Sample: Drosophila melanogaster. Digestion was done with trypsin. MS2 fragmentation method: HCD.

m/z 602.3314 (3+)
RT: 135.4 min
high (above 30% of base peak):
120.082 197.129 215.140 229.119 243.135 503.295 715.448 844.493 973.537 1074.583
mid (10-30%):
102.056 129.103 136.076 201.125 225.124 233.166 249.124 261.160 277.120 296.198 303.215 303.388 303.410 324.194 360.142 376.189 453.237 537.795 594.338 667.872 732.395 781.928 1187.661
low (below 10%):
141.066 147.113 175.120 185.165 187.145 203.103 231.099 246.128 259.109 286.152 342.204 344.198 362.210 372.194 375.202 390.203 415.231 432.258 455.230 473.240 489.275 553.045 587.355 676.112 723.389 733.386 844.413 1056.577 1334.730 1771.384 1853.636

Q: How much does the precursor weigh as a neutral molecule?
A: A neutral mass of 1803.972 Da follows from (m/z − 1.00728) × 3.

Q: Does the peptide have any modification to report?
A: None.

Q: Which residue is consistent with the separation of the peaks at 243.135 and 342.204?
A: Taking the difference yields 99.069, in agreement with valine (V), residue mass 99.068.

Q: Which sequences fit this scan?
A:
* ELVEFLTEEIVAERK | confident, 99%

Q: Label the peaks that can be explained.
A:
102.056 a1
120.082 imm F
129.103 y1-H2O
147.113 y1
201.125 int. VE-CO
203.103 int. TE-CO
215.140 a2
225.124 b2-H2O
229.119 int. VE
231.099 int. TE
233.166 int. FL-CO
243.135 b2
249.124 int. EF-CO
259.109 int. EF-H2O
261.160 int. FL
277.120 int. EF
286.152 int. ER
303.215 y2
324.194 b3-H2O
342.204 b3
344.198 int. FLT-H2O
360.142 int. TEE
362.210 int. FLT
372.194 int. EFL-H2O
376.189 int. VEF
390.203 int. EFL
415.231 y3-NH3
432.258 y3
453.237 b4-H2O
489.275 int. LVEF
503.295 y4
537.795 y9^2+
594.338 y10^2+
667.872 y11^2+
715.448 y6
723.389 y12-H2O^2+
732.395 y12^2+
781.928 y13^2+
844.493 y7
973.537 y8
1056.577 y9-H2O
1074.583 y9
1187.661 y10
1334.730 y11

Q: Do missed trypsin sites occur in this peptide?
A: 1, C-terminal to R14.

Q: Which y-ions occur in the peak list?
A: y1, y2, y3, y4, y6, y7, y8, y9, y10, y11, y12 and y13.

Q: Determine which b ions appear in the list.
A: b2 and b3.